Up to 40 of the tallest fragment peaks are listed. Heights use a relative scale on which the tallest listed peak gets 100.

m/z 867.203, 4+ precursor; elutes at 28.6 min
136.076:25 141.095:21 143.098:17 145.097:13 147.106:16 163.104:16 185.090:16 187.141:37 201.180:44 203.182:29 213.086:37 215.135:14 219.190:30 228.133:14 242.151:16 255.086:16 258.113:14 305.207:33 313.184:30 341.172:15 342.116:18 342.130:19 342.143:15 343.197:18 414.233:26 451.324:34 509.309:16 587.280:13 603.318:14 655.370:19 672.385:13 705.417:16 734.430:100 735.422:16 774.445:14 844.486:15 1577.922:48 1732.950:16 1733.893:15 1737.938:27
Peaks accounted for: 136.076 = imm. Y, 185.090 = internal PD-CO, 187.141 = a2, 213.086 = internal PD, 215.135 = b2, 228.133 = internal VQ, 242.151 = internal LQ, 313.184 = internal LQA, 342.130 = internal PDE, 343.197 = b3, 414.233 = b4, 451.324 = y1, 509.309 = b5-H2O, 655.370 = b6, 705.417 = y7++, 734.430 = y4, 1577.922 = y9, 1737.938 = y10
Proposed peptide: TLQALQYVQENPDEVC[+57.0215]PAGWK[+304.2054]PGEK[+304.2054]
Certainty: high
Mods: carbamidomethylation on C16, an iTRAQ 8-plex tag on K21 and an iTRAQ 8-plex tag on K25
Chemical formula: C140[13C]14H241N39[15N]2O47S
Calculated monoisotopic mass: 3464.7860 Da
Bond coverage: 9 of 24
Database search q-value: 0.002
Neutral mass: 3464.783 Da

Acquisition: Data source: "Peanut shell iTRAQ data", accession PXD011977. Sampled organism(s): Arachis hypogaea. The sample: run type: fraction series; material: shell; extract: high-pH reversed-phase peptide fraction; itraq channels: mixed treatment conditions. The digesting enzyme was trypsin. Mass spectrometer: TripleTOF 5600.